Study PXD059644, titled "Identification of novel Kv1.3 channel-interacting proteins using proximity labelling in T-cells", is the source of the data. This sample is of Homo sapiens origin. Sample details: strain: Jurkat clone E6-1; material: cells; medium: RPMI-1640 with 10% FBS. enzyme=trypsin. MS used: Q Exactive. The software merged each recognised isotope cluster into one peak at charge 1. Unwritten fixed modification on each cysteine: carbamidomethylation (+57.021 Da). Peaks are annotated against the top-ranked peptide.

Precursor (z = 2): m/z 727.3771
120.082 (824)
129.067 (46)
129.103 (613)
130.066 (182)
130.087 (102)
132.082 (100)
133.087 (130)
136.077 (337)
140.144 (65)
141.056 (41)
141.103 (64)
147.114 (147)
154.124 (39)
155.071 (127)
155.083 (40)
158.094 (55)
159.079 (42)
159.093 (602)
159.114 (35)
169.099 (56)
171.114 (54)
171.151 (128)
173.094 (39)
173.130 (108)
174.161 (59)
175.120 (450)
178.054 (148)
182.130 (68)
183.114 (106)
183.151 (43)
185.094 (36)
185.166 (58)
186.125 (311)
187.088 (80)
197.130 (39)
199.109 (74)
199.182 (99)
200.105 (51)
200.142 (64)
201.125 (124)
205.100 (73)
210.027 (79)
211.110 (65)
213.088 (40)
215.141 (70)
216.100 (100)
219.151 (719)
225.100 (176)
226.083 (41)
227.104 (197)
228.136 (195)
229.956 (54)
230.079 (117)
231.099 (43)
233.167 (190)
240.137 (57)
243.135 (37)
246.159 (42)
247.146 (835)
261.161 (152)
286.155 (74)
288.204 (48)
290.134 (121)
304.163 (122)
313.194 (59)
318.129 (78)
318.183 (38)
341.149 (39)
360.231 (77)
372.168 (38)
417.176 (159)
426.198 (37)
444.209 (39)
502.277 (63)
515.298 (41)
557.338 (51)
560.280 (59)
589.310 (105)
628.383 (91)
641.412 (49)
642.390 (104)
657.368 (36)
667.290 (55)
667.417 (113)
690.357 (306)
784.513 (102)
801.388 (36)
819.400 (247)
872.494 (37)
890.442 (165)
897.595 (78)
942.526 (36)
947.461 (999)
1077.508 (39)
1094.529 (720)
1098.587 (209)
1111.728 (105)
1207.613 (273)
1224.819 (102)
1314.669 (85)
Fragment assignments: {"imm. F": 120.08, "int(GA)": 129.07, "y1-NH3": 158.09, "y1": 175.12, "int(QA)": 200.11, "int(FG)": 205.10, "int(ET-H2O)": 213.09, "int(SQ)": 216.10, "a2": 219.15, "int(ET)": 231.10, "int(FL-CO)": 233.17, "b2": 247.15, "int(FL)": 261.16, "y2-NH3": 286.16, "int(ETS)": 318.13, "int(LFG)": 318.18, "b3": 360.23, "y4": 502.28, "y5": 589.31, "y6": 690.36, "y7-H2O": 801.39, "y7": 819.40, "y8": 890.44, "y9": 947.46, "y10-NH3": 1077.51, "y10": 1094.53, "y11": 1207.61}
Plausible peptides:
1. VFLFGAETSQAQR, very strong, 99%
Mods: none | Chemical formula: C65H100N18O20 | Precursor mass error: +2.4 ppm | Bond coverage: 9 of 12 | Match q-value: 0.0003